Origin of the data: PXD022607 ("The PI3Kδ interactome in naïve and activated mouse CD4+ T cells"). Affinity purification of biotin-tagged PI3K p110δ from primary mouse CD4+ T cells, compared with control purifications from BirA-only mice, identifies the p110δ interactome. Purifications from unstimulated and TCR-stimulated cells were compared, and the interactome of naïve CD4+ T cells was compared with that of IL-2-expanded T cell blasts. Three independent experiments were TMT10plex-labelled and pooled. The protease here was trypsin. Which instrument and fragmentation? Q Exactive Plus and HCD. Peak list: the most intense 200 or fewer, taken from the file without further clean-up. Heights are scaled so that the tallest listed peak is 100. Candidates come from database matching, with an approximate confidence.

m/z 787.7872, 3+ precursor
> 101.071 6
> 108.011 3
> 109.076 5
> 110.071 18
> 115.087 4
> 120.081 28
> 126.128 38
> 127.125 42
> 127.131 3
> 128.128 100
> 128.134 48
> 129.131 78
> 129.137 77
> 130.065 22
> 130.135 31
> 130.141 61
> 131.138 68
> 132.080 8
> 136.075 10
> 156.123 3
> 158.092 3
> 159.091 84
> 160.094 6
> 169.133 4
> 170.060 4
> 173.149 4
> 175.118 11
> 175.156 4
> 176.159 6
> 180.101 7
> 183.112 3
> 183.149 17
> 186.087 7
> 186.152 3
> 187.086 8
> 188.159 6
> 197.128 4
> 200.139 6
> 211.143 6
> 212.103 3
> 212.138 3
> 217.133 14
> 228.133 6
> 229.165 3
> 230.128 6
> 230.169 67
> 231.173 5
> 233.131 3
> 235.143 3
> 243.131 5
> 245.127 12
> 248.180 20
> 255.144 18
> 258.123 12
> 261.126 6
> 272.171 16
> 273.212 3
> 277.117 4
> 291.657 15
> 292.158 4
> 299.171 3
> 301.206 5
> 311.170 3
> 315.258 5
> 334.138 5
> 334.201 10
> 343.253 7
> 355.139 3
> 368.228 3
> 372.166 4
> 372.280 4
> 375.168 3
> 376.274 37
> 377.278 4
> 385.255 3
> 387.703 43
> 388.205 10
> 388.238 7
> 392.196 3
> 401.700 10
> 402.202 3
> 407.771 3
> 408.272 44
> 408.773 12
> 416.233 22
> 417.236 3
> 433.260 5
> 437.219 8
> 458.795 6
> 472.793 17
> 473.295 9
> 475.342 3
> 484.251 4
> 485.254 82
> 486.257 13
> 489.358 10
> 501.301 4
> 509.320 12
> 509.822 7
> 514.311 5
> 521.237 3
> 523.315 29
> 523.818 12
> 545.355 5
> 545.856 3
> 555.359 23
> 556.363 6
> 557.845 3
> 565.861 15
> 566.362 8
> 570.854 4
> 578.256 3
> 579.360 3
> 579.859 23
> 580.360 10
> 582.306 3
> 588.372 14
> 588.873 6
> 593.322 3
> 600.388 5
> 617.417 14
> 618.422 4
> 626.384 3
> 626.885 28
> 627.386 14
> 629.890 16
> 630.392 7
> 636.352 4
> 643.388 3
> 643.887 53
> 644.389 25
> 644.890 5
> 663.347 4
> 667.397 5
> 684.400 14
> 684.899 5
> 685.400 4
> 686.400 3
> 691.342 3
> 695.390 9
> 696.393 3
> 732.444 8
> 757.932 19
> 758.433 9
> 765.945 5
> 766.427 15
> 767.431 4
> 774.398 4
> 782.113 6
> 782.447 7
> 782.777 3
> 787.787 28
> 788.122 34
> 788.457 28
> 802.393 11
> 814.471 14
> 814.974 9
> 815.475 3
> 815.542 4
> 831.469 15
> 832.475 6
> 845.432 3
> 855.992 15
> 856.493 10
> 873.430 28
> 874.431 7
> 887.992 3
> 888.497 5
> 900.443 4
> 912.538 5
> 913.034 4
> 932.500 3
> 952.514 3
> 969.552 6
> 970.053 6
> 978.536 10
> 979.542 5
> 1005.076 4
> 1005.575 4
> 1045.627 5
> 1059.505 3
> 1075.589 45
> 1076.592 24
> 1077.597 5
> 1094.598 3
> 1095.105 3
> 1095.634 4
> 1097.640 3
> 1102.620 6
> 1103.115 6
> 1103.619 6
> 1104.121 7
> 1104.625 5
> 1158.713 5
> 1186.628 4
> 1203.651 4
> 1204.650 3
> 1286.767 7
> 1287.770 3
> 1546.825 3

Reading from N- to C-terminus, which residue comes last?
Arginine, symbol R.

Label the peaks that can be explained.
175.118 is y(1) +R, 272.171 is y(2) +P, 385.255 is y(3) +L, 555.359 is y(5) +GL, 684.400 is y(6) +E, 831.469 is y(7) +F, 978.536 is y(8) +F, 1075.589 is y(9) +P, 1203.651 is y(10) +Q, 1546.825 is y(13) +ETL, 343.253 is b(1) +[TMT6plex]-L, 815.542 is b(3) +K[TMT6plex]D, 408.272 is b(3)^2, 472.793 is b(4)^2 +E, 1045.627 is b(5) +T, 523.315 is b(5)^2, 1158.713 is b(6) +L, 579.859 is b(6)^2, 1286.767 is b(7) +Q, 643.887 is b(7)^2, 765.945 is b(9)^2 +PF, 158.092 is y(1)-NH3, 255.144 is y(2)-NH3, 368.228 is y(3)-NH3, 1186.628 is y(10)-NH3, 593.322 is y(10)-H2O^2, 514.311 is b(5)-H2O^2, 570.854 is b(6)-H2O^2, 315.258 is a(1), 782.113 is precursor-NH3^3, 787.787 is precursor^3, 334.138 is FEG internal, 392.196 is PFF internal, 521.237 is PFFE internal, 578.256 is PFFEG internal, 691.342 is PFFEGL internal, 101.071 is imm(Q), 120.081 is imm(F), 230.169 is intact tag, 126.128 is tag reporter, 127.125 is tag reporter, 127.131 is tag reporter, 128.128 is tag reporter, 128.134 is tag reporter, 129.131 is tag reporter, 129.137 is tag reporter, 130.135 is tag reporter, 130.141 is tag reporter, 131.138 is tag reporter, 231.173 is intact tag+i, 408.773 is b(3)^2+i, 473.295 is b(4)^2+i, 523.818 is b(5)^2+i, 556.363 is y(5)+i, 580.360 is b(6)^2+i, 644.389 is b(7)^2+i, 644.890 is b(7)^2+2i, 685.400 is y(6)+i, 686.400 is y(6)+2i, 782.447 is precursor-NH3^3+i, 782.777 is precursor-NH3^3+2i, 788.122 is precursor^3+i, 788.457 is precursor^3+2i, 832.475 is y(7)+i, 979.542 is y(8)+i, 1076.592 is y(9)+i, 1077.597 is y(9)+2i, 1204.650 is y(10)+i, 1287.770 is b(7)+i

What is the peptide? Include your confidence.
[TMT6plex]-LK[TMT6plex]DETLQPFFEGLLPR 0.99

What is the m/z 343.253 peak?
The ion b(1) gives the peak at m/z 343.253; it corresponds to the first residue (L), charge 1+.

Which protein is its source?
Pre-mRNA-splicing factor CWC22 homolog (Cwc22, Q8C5N3), residues 602 to 617; number of other genes with the same peptide: 3.